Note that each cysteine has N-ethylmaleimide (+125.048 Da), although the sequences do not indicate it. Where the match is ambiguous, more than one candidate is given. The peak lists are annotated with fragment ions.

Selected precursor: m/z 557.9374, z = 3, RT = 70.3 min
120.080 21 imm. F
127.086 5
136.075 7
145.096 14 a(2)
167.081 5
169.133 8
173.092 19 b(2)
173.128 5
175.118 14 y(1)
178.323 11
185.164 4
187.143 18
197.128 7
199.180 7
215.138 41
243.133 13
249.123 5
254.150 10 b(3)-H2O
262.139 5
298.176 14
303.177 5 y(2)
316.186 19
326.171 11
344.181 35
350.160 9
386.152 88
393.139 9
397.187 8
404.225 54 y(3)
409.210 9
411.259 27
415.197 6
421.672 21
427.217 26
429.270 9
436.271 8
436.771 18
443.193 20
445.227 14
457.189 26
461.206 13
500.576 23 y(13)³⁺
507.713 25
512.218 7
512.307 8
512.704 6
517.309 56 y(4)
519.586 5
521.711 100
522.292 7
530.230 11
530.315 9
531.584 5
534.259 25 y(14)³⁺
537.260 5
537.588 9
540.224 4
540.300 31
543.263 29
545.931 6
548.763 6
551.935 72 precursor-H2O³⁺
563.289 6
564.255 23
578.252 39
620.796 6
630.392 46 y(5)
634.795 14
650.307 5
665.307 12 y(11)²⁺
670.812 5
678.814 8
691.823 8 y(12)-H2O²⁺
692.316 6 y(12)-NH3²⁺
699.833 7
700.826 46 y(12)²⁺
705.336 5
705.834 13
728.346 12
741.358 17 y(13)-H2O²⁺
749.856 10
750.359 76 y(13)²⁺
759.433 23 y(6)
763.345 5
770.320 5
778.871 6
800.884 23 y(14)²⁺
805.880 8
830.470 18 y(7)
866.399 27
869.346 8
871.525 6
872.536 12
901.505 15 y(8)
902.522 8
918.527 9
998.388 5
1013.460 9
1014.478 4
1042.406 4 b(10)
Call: ATVAQFDAAELITQR plus a calcium ion in place of two protons (+37.947 Da), site not determined, 90%
Neutral mass: 1670.790 Da

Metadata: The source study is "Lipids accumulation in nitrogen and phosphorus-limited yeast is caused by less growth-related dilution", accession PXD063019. Species in the dataset: Yarrowia lipolytica and Rhodotorula toruloides. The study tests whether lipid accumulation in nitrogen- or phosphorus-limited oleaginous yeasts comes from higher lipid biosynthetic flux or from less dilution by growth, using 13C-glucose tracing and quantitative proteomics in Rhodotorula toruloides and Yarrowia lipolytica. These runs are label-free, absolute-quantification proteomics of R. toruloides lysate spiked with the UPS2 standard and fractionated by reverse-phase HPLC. Sample conditions: strain: IFO0880; material: cells; method: label-free data-dependent acquisition, Orbitrap Fusion Lumos. Proteolysis was carried out with trypsin. These are HCD spectra.